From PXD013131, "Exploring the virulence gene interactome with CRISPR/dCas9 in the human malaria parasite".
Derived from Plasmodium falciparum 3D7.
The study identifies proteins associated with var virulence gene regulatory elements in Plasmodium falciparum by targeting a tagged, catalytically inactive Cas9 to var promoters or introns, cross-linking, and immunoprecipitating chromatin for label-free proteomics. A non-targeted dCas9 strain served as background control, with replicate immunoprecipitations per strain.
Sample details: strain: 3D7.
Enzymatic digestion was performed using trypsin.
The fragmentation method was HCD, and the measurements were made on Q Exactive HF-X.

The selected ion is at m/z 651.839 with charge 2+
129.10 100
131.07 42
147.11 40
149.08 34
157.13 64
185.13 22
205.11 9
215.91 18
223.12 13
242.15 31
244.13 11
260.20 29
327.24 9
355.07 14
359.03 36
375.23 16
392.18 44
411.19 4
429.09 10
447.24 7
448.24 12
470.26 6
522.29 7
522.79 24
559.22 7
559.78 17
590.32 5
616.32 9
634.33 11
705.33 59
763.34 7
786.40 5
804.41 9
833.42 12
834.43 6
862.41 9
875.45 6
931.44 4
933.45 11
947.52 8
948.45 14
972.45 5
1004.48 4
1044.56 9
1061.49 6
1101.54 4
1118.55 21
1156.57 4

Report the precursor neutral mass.
Subtract 1.00728 from the m/z and multiply the result by 2: 1301.663 Da.

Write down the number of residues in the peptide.
It contains 12 residues.

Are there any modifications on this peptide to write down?
No, there is none to report.

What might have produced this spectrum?
1. ALGLDKPMTNDK, high

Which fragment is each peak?
129.10 -> y1-H2O | 147.11 -> y1 | 157.13 -> a2 | 185.13 -> b2 | 242.15 -> b3 | 244.13 -> y2-H2O | 470.26 -> b5 | 559.22 -> internal-PMTND | 559.78 -> y10++ | 616.32 -> y11++ | 705.33 -> y6 | 833.42 -> y7 | 948.45 -> y8 | 1101.54 -> y10-NH3 | 1118.55 -> y10 | 1156.57 -> b11